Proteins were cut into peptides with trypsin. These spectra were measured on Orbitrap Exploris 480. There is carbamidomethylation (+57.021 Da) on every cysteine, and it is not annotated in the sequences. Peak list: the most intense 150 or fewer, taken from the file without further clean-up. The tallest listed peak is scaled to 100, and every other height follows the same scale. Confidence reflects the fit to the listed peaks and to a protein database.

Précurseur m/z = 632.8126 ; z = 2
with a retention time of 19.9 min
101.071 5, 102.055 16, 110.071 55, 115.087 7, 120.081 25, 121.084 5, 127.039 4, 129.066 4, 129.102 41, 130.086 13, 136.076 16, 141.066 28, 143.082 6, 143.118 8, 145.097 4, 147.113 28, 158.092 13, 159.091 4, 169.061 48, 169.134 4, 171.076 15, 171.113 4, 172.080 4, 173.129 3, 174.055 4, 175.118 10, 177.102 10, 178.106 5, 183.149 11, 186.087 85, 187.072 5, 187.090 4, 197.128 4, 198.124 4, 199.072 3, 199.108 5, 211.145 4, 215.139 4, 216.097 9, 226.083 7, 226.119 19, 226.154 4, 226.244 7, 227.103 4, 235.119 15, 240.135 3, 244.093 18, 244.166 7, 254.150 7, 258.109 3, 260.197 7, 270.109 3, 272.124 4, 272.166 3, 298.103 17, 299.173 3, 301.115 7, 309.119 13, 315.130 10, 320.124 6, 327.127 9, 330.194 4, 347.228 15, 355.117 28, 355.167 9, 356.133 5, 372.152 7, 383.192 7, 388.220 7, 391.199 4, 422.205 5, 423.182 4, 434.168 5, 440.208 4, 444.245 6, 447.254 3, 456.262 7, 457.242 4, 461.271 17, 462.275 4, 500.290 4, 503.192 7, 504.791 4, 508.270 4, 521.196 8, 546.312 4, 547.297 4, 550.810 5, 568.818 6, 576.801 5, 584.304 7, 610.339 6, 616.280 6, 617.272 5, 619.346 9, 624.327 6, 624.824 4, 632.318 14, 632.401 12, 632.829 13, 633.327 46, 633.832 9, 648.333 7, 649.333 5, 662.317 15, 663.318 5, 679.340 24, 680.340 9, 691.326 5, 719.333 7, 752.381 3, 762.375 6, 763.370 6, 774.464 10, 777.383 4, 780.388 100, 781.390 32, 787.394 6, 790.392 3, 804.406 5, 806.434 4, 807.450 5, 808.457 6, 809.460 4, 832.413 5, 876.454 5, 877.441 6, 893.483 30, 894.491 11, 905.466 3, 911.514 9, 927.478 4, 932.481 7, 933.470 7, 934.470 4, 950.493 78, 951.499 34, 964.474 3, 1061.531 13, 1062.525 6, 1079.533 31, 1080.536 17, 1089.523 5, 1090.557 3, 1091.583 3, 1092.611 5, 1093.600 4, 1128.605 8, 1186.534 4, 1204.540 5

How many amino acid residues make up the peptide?
Length: 11 residues.

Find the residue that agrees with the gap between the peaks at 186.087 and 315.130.
The spacing of 129.043 matches glutamate (E), whose residue mass is 129.043.

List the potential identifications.
ANEGLTW[Dioxidation]NSLK (prob. 90%)

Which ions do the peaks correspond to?
102.055 [immonium E] | 129.102 [y1-H2O] | 130.086 [y1-NH3] | 143.118 [int. GL-CO] | 147.113 [y1] | 158.092 [a2] | 159.091 [immonium W] | 169.061 [b2-NH3] | 171.113 [int. GL] | 186.087 [b2] | 187.072 [int. EG] | 187.090 [b2 isotope] | 197.128 [int. LT-H2O] | 215.139 [int. LT] | 216.097 [int. NE-CO] | 226.083 [int. NE-H2O] | 244.093 [int. NE] | 260.197 [y2] | 298.103 [b3-NH3] | 301.115 [int. NEG] | 315.130 [b3] | 320.124 [int. TW[Dioxidation]] | 347.228 [y3] | 372.152 [b4] | 434.168 [int. TW[Dioxidation]N] | 444.245 [y4-NH3] | 461.271 [y4] | 462.275 [y4 isotope] | 521.196 [int. TW[Dioxidation]NS] | 662.317 [y5-NH3] | 663.318 [y5-NH3 isotope] | 679.340 [y5] | 680.340 [y5 isotope] | 762.375 [y6-H2O] | 780.388 [y6] | 781.390 [y6 isotope] | 876.454 [y7-NH3] | 932.481 [y8-H2O] | 933.470 [y8-NH3] | 934.470 [y8-NH3 isotope] | 950.493 [y8] | 951.499 [y8 isotope] | 1061.531 [y9-H2O] | 1062.525 [y9-H2O isotope] | 1079.533 [y9] | 1080.536 [y9 isotope]